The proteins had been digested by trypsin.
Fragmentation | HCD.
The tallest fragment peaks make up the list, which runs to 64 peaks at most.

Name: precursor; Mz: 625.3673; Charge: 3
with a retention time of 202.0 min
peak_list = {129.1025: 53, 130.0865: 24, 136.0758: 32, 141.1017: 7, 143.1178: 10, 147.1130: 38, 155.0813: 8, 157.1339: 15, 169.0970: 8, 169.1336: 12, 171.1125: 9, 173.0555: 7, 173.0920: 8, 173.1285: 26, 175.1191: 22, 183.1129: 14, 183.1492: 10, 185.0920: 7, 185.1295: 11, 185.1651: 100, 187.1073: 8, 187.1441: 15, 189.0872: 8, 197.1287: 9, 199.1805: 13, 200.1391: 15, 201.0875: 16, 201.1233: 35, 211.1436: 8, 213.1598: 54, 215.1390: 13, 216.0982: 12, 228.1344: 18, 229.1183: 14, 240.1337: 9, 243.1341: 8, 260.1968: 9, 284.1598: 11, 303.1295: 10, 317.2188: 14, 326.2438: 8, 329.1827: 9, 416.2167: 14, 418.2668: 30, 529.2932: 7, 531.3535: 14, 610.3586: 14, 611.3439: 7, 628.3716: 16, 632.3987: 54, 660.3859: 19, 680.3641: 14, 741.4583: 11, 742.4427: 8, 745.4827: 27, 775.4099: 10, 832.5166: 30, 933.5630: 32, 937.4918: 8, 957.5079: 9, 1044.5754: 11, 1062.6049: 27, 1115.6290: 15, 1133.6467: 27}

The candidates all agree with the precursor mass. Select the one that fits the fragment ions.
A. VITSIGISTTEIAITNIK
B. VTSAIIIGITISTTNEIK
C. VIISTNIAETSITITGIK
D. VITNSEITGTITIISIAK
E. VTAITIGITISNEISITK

The answer is C. Number of matched b and y ions: 3 for A, 3 for B, 15 for C, 5 for D and 2 for E.

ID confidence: 99%
Fragment annotation: 129.1025 = y1-H2O; 130.0865 = y1-NH3; 143.1178 = int. GI-CO; 147.1130 = y1; 157.1339 = int. IA-CO; 171.1125 = int. GI; 173.0920 = int. AE-CO; 185.1295 = int. IA; 185.1651 = a2; 187.1441 = int. IT-CO; 189.0872 = int. ST; 197.1287 = int. IT-H2O; 200.1391 = int. NI-CO; 201.0875 = int. AE; 201.1233 = y4-NH3++; 213.1598 = b2; 215.1390 = int. IT; 216.0982 = int. TN; 228.1344 = int. NI; 260.1968 = y2; 303.1295 = int. STN; 317.2188 = y3; 326.2438 = b3; 329.1827 = int. TNI; 416.2167 = int. ISTN; 418.2668 = y4; 531.3535 = y5; 610.3586 = b6-H2O; 611.3439 = b6-NH3; 628.3716 = b6; 632.3987 = y6; 741.4583 = b7; 745.4827 = y7; 832.5166 = y8; 933.5630 = y9; 1062.6049 = y10; 1115.6290 = y11-H2O; 1133.6467 = y11